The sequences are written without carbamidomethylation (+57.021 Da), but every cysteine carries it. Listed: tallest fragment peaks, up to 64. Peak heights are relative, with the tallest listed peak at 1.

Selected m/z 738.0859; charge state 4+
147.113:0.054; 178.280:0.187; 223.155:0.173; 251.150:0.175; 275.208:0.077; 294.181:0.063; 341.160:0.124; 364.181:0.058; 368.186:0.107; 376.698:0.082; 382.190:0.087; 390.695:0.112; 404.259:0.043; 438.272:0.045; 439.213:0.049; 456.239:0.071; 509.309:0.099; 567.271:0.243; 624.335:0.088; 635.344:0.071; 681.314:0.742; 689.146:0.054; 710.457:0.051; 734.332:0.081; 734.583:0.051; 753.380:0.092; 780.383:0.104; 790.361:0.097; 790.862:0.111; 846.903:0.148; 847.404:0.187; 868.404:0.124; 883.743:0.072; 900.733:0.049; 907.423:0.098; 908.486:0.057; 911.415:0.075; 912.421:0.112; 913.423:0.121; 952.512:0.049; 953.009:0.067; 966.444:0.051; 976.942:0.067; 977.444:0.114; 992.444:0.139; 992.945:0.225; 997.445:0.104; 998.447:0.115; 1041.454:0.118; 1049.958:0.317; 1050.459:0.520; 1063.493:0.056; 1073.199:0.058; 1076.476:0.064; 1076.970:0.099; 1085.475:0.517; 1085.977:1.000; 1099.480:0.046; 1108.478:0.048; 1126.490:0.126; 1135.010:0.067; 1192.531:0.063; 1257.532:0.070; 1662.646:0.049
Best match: HIMGQNVADYMRYLMEEDEDAYKK
Probability correct: 99%
Monoisotopic mass: 2948.3143 Da
Error: +0.1 ppm
Matched intensity: 80%
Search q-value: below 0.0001
Measured neutral mass: 2948.314 Da
Peak annotations:
147.113:0.054 [y1]; 178.280:0.187 [unassigned]; 223.155:0.173 [a2]; 251.150:0.175 [b2]; 275.208:0.077 [y2]; 294.181:0.063 [unassigned]; 341.160:0.124 [b6 2+]; 364.181:0.058 [b3-H2O]; 368.186:0.107 [y6-H2O 2+]; 376.698:0.082 [unassigned]; 382.190:0.087 [b3]; 390.695:0.112 [b7 2+]; 404.259:0.043 [unassigned]; 438.272:0.045 [y3]; 439.213:0.049 [b4]; 456.239:0.071 [unassigned]; 509.309:0.099 [y4]; 567.271:0.243 [b5]; 624.335:0.088 [y5]; 635.344:0.071 [unassigned]; 681.314:0.742 [b6]; 689.146:0.054 [unassigned]; 710.457:0.051 [unassigned]; 734.332:0.081 [unassigned]; 734.583:0.051 [unassigned]; 753.380:0.092 [y6]; 780.383:0.104 [b7]; 790.361:0.097 [b13 2+]; 790.862:0.111 [b13 2+ iso1]; 846.903:0.148 [b14 2+]; 847.404:0.187 [b14 2+ iso1]; 868.404:0.124 [y7]; 883.743:0.072 [unassigned]; 900.733:0.049 [unassigned]; 907.423:0.098 [unassigned]; 908.486:0.057 [unassigned]; 911.415:0.075 [unassigned]; 912.421:0.112 [b15 2+]; 913.423:0.121 [unassigned]; 952.512:0.049 [unassigned]; 953.009:0.067 [unassigned]; 966.444:0.051 [b9]; 976.942:0.067 [b16 2+]; 977.444:0.114 [b16 2+ iso1]; 992.444:0.139 [y15 2+]; 992.945:0.225 [y15 2+ iso1]; 997.445:0.104 [y8]; 998.447:0.115 [y8 iso1]; 1041.454:0.118 [unassigned]; 1049.958:0.317 [y16 2+]; 1050.459:0.520 [y16 2+ iso1]; 1063.493:0.056 [unassigned]; 1073.199:0.058 [unassigned]; 1076.476:0.064 [y17-H2O 2+]; 1076.970:0.099 [y17-NH3 2+]; 1085.475:0.517 [y17 2+]; 1085.977:1.000 [y17 2+ iso1]; 1099.480:0.046 [unassigned]; 1108.478:0.048 [y9-H2O]; 1126.490:0.126 [y9]; 1135.010:0.067 [y18 2+]; 1192.531:0.063 [unassigned]; 1257.532:0.070 [y10]; 1662.646:0.049 [unassigned]

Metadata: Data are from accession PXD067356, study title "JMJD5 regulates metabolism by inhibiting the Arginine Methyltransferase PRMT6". The study covers Homo sapiens and Mus musculus. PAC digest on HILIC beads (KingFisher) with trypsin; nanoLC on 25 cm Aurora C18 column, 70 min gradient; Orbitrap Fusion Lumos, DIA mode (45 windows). Experimental condition: genotype: JMJD5 wild type. The digestion used trypsin. Fragment spectra were generated by HCD and measured on Orbitrap Fusion Lumos.